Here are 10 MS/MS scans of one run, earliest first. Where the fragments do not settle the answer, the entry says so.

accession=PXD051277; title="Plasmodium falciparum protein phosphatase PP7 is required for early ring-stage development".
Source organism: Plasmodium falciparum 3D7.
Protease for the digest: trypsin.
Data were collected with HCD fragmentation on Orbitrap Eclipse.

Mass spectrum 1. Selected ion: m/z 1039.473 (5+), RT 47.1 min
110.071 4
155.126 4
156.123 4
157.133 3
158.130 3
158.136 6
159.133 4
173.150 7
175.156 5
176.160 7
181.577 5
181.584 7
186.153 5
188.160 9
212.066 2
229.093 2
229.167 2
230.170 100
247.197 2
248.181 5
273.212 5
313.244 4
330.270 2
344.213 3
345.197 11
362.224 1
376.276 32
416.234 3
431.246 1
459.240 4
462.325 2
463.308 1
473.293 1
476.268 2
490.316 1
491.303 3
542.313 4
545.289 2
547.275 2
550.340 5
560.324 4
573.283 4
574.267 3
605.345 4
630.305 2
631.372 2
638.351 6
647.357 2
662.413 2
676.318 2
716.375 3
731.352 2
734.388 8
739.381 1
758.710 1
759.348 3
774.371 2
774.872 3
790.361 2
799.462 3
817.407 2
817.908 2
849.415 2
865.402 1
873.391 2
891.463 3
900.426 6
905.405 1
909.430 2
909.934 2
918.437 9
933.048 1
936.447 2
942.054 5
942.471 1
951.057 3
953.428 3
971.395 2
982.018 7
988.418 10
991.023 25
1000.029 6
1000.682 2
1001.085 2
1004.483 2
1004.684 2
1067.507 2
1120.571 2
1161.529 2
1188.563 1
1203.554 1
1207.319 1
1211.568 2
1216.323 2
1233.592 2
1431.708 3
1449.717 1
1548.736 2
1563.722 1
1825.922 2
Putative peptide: unknown

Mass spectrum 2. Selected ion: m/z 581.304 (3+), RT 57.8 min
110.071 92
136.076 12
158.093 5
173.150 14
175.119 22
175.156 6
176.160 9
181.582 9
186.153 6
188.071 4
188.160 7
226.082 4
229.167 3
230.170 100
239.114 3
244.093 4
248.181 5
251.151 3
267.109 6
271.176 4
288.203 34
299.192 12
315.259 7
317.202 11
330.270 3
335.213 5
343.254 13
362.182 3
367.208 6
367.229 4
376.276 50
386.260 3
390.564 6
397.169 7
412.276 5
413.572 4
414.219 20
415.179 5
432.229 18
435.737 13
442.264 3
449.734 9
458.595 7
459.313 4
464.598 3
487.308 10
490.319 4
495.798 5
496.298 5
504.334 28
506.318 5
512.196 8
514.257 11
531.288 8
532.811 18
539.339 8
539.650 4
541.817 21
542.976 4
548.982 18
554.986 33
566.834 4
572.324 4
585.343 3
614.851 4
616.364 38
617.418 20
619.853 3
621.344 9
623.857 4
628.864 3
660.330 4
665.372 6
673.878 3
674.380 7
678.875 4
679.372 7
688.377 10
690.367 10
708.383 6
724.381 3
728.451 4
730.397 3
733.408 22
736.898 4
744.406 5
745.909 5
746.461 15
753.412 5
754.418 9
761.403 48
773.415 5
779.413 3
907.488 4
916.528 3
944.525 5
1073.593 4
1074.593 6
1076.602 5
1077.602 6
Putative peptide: [+229.1629]-IYDS[+79.9663]AHEIQK[+229.1629], 98%
Backbone bonds with an ion: 8 of 9
Protein match: Phosphatidylinositol-4-phosphate 5-kinase, putative (PF3D7_1129600, Q8II67)
Assigned peaks:
tag ion 230.170
immonium H 110.071
y1 376.276
b5-H3PO4 761.403
y2 504.334
y3 617.418
y4 746.461
b1 343.254
immonium Y 136.076
b7-H3PO4^2 514.257
y2-NH3 487.308
b4-H3PO4 690.367
b6-H3PO4^2 449.734
b3 621.344
a1 315.259
b2 506.318
y4-H2O 728.451
y5^2 442.264

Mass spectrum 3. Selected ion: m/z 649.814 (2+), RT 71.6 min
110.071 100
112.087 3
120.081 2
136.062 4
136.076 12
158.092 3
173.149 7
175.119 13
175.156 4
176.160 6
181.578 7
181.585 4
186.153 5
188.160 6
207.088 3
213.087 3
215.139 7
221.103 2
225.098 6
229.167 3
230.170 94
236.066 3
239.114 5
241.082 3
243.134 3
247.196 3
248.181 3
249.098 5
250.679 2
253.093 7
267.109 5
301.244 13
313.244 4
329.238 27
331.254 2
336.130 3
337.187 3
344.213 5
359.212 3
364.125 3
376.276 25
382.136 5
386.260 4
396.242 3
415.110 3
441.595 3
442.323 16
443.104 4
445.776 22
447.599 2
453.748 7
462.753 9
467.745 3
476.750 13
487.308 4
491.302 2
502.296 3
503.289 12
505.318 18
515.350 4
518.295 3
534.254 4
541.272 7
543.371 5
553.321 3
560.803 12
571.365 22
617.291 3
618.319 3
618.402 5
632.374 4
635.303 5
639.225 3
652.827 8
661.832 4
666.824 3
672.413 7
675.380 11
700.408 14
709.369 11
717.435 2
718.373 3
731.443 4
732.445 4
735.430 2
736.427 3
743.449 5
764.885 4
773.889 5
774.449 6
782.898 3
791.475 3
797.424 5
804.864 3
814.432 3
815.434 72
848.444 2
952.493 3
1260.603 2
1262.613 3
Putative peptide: unknown

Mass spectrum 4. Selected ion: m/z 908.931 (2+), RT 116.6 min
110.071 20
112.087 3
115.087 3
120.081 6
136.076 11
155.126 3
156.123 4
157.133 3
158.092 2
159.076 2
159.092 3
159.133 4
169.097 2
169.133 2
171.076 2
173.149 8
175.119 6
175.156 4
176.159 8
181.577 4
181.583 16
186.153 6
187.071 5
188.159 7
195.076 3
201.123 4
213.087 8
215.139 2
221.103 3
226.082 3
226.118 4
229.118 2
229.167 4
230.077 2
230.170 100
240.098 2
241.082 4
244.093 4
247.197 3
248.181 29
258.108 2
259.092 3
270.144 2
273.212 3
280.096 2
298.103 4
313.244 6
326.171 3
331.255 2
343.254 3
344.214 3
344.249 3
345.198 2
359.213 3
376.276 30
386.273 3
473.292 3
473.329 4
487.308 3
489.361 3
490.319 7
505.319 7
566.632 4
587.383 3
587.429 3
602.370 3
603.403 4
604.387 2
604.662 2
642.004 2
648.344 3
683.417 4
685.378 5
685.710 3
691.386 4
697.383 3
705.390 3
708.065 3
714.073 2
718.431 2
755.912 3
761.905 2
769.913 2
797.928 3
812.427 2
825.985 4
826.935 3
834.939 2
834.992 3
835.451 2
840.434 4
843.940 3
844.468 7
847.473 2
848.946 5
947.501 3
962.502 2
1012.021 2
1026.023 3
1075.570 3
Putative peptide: unknown

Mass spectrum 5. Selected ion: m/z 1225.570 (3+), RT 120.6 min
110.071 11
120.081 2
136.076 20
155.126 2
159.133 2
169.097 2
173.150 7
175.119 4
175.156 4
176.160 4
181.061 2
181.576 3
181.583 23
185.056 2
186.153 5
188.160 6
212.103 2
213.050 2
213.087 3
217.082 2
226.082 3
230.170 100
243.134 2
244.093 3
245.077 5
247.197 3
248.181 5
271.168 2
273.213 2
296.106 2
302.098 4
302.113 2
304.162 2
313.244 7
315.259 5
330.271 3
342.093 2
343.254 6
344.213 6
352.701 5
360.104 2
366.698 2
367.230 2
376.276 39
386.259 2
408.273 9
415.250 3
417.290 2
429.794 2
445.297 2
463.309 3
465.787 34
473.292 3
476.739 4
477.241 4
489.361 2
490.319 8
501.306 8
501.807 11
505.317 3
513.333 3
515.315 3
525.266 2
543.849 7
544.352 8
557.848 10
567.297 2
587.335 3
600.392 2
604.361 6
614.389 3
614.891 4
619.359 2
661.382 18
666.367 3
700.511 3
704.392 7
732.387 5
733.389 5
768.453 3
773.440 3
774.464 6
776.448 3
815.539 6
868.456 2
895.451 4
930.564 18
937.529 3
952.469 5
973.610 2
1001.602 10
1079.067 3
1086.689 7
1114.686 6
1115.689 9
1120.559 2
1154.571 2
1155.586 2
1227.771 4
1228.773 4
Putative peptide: none found

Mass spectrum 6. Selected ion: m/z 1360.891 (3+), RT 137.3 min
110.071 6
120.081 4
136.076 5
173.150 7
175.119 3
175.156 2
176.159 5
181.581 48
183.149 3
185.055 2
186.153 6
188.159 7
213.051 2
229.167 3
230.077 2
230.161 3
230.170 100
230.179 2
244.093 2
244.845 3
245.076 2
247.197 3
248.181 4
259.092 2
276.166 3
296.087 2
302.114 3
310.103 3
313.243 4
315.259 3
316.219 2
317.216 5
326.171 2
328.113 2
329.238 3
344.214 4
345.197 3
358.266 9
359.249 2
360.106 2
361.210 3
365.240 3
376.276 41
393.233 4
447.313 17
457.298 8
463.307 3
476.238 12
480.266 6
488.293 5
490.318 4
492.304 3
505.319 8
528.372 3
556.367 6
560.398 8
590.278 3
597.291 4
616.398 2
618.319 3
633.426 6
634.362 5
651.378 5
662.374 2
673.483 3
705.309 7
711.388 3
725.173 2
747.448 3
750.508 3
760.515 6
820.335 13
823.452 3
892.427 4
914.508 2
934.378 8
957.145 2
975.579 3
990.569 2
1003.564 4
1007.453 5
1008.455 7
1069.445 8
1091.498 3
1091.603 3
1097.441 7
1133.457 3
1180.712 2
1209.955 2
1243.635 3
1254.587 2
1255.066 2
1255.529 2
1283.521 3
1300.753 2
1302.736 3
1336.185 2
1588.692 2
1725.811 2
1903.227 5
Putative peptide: no reliable match

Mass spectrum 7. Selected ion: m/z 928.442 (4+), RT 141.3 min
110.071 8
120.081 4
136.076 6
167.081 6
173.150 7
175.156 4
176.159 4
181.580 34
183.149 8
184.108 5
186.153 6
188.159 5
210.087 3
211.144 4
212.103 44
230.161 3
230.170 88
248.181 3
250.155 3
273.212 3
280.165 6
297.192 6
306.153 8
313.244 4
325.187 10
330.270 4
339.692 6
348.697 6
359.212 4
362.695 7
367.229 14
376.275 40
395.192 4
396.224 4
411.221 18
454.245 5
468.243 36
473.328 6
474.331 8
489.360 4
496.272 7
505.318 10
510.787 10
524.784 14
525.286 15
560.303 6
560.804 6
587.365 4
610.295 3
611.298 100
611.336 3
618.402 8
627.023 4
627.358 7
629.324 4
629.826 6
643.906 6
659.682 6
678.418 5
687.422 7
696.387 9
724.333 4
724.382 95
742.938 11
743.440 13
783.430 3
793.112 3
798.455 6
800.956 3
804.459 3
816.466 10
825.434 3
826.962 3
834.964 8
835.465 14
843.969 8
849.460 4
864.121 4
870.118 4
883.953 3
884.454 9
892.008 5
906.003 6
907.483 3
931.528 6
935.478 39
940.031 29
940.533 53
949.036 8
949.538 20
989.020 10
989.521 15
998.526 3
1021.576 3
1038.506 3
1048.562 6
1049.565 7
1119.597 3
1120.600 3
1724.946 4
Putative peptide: [+229.1629]-EHDIHNDINY[+79.9663]K[+229.1629]DK[+229.1629]NNDTY[+79.9663]EEK[+229.1629], 25% / [+229.1629]-EHDIHNDINYK[+229.1629]DK[+229.1629]NNDT[+79.9663]Y[+79.9663]EEK[+229.1629], 15%
Assigned peaks under the best match:
b3 611.298
b4 724.382
tag ion 230.170
y1 376.275
y2 505.318
a4 696.387
b3^2 306.153
immonium H 110.071
b2 496.272
b4^2 362.695
immonium Y 136.076
b1 359.212

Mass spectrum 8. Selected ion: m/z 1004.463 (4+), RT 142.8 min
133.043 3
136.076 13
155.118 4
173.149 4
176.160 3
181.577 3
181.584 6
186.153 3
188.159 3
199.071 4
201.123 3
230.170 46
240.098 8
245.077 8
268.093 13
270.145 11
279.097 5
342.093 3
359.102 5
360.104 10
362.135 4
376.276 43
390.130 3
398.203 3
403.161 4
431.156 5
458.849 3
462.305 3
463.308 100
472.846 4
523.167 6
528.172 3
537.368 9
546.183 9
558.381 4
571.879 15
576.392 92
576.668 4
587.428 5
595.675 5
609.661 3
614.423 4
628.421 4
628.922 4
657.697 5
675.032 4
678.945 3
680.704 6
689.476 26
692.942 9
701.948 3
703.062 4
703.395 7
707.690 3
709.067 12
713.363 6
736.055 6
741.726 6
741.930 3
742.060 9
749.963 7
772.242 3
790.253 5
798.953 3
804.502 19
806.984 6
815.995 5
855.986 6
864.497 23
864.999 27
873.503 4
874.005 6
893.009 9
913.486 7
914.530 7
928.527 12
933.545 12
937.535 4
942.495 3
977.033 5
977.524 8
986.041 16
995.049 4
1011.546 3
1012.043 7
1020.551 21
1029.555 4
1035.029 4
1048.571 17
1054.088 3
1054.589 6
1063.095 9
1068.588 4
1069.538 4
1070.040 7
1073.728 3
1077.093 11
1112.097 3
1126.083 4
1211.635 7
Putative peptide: unassigned

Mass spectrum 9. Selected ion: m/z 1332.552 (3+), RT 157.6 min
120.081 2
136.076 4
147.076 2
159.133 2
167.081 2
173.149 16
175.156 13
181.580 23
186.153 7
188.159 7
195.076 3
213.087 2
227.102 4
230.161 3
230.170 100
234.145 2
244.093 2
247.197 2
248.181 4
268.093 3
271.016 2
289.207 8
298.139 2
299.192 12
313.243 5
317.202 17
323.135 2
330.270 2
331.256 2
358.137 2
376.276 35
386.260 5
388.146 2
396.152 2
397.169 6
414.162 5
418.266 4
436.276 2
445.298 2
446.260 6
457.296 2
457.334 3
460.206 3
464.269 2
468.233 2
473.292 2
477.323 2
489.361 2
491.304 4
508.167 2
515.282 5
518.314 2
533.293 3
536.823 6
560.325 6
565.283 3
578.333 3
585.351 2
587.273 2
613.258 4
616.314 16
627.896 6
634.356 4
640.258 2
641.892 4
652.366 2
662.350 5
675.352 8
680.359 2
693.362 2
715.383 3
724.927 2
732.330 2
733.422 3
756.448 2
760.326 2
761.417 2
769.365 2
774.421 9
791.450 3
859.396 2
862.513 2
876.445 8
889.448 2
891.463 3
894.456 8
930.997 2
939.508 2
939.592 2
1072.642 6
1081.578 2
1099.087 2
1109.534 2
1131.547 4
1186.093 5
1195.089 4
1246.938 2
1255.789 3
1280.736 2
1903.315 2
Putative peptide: not identified

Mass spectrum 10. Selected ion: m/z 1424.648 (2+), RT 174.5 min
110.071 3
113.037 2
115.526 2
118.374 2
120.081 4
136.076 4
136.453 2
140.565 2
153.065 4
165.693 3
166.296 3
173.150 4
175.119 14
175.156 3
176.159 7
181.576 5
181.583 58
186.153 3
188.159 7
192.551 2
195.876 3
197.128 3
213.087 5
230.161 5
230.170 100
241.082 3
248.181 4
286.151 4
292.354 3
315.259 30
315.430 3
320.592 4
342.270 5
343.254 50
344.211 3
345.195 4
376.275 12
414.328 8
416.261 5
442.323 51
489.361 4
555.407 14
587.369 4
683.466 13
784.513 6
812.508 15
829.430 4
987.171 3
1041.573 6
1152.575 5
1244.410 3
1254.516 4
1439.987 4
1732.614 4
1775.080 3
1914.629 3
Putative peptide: unknown